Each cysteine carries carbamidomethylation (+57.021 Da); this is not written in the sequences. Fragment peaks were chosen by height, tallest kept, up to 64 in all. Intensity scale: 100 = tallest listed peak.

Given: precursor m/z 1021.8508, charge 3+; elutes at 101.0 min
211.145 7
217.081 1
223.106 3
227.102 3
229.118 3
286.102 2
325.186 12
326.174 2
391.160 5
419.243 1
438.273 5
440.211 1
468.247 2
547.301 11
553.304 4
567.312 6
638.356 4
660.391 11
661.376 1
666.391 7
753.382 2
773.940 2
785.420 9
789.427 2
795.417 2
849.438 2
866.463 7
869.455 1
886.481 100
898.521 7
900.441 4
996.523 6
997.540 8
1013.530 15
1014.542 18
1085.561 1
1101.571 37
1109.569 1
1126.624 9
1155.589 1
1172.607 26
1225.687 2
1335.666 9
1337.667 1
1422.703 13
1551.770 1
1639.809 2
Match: IDPLNLEAFLVEASESYASQPEIQLMR
How sure: confident
Lower-ranked matches: -
Modifications: none
Elemental formula: C136H215N33O45S
Calculated monoisotopic mass: 3062.5271 Da
Precursor mass error: +1.1 ppm
Explained intensity: 84%
Cleavages seen: 20 of 26
Order not shown by the fragments: I1-D2, L4-N5, E12-S14, L25-R27
Assignments: 211.15 = int(PL), 217.08 = int(SE), 227.10 = int(PE), 229.12 = b2, 325.19 = int(PLN), 326.17 = b3, 419.24 = y3, 438.27 = int(PLNL), 440.21 = int(DPLN), 468.25 = int(QPEI), 547.30 = y4, 553.30 = b5, 567.31 = int(PLNLE), 660.39 = y5, 666.39 = b6, 789.43 = y6, 795.42 = b7, 849.44 = b8-NH3, 866.46 = b8, 869.46 = y7-NH3, 886.48 = y7, 1013.53 = b9, 1014.54 = y8, 1101.57 = y9, 1126.62 = b10, 1155.59 = y10-NH3, 1172.61 = y10, 1225.69 = b11, 1335.67 = y11, 1422.70 = y12, 1551.77 = y13

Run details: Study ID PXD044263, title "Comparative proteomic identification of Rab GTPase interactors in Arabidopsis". Species: Arabidopsis thaliana. The study sought candidate interactors of post-Golgi Rab GTPases in Arabidopsis roots. GFP-tagged RAB-A5c, RAB-A2a and RAB-G3f were pulled down with anti-GFP beads from crosslinked microsomes, with untagged wild-type Col-0 plants as control, about three replicates per line. Interactor lists were ranked by comparing the proteomes. Recorded for this sample: strain: Col-0; material: roots; treatment: naphthyl acetic acid; dose: 5 µM; time: 3 days after treatment (17 days growth); medium: 0.3x Murashige and Skoog, 1% sucrose, liquid; extract: anti-GFP co-immunoprecipitation of crosslinked microsomes. Digest: trypsin. The mass spectrometer was Q Exactive.